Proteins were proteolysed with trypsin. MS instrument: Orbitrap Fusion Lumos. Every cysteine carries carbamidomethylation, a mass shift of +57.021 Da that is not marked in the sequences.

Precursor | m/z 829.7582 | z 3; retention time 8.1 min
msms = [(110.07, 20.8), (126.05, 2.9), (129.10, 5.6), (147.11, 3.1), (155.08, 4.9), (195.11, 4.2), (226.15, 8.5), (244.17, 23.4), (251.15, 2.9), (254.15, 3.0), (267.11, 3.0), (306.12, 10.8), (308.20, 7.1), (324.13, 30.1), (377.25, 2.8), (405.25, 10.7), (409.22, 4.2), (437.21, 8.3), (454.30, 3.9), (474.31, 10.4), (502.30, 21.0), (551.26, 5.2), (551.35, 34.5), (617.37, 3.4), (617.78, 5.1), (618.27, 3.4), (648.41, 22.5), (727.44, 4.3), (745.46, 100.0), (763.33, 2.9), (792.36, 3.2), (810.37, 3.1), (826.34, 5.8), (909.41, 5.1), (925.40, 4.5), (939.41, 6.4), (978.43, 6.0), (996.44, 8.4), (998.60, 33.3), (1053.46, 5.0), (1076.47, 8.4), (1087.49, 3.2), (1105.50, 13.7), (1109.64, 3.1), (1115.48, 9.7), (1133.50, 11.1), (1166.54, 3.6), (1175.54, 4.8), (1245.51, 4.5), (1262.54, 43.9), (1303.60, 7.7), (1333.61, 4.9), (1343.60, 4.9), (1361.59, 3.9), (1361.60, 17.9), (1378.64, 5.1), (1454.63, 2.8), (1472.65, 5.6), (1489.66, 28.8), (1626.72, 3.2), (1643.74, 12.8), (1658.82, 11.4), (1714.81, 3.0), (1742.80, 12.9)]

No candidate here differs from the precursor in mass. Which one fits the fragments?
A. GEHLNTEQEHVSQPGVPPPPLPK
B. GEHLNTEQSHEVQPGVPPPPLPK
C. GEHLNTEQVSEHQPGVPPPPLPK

Selected: B, GEHLNTEQSHEVQPGVPPPPLPK. Count of matched b and y ions: 15 for A, 18 for B and 15 for C.

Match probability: 99%
Ion assignments: 110.07 [H immonium], 129.10 [y1-H2O], 147.11 [y1], 155.08 [internal PG], 195.11 [internal PP], 226.15 [y2-H2O], 244.17 [y2], 251.15 [internal HL], 254.15 [internal PGV], 267.11 [internal EH], 306.12 [b3-H2O], 308.20 [internal PPL], 324.13 [b3], 405.25 [internal PPPL], 409.22 [a4], 437.21 [b4], 454.30 [y4], 502.30 [internal PPPPL], 551.26 [b5], 551.35 [y5], 648.41 [y6], 745.46 [y7], 763.33 [b7-H2O], 909.41 [b8], 978.43 [b9-H2O], 996.44 [b9], 998.60 [y10], 1105.50 [a10], 1109.64 [y11-NH3], 1115.48 [b10-H2O], 1133.50 [b10], 1245.51 [b11-NH3], 1262.54 [b11], 1333.61 [a12], 1343.60 [b12-H2O], 1361.60 [b12], 1472.65 [b13-NH3], 1489.66 [b13], 1626.72 [b15-NH3], 1643.74 [b15], 1714.81 [a16], 1742.80 [b16]